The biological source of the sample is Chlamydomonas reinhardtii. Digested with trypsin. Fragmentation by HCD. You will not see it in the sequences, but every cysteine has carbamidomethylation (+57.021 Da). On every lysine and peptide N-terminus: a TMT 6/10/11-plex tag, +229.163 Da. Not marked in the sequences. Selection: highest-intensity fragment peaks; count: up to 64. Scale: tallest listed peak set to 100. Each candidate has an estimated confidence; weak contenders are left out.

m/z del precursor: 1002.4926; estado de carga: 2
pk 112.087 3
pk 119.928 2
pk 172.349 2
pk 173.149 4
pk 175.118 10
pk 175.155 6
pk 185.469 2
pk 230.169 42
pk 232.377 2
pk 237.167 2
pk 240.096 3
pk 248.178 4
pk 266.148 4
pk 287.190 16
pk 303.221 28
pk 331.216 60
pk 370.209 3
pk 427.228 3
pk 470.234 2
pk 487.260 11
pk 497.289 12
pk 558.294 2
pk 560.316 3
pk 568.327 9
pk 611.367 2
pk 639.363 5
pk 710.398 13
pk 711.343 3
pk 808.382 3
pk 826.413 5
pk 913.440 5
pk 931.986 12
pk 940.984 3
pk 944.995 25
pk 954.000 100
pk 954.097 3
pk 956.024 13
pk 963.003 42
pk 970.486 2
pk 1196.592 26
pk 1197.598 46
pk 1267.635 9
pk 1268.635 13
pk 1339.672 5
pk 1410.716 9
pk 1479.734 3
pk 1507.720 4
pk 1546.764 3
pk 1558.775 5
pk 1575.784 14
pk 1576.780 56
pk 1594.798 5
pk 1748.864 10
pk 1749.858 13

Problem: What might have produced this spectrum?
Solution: TPS[Phospho]AAAPSVSGPGGAPSAGR 0.99

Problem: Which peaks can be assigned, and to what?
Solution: 331.216 -> b1; 230.169 -> tag ion; 303.221 -> a1; 1196.592 -> y14; 1575.784 -> y19-H3PO4; 1268.635 -> y15 isotope; 710.398 -> b6-H3PO4; 497.289 -> b3-H3PO4; 487.260 -> y5; 175.118 -> y1; 1267.635 -> y15; 568.327 -> b4-H3PO4; 639.363 -> b5-H3PO4; 913.440 -> y11; 826.413 -> y10; 112.087 -> imm R-NH3; 808.382 -> b6; 558.294 -> y6; 470.234 -> y5-NH3

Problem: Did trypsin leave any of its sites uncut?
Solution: Missed cleavages: none.

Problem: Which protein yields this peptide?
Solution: Uncharacterized protein (CHLRE_11g467950v5, A0A2K3D829), residues 162 to 181.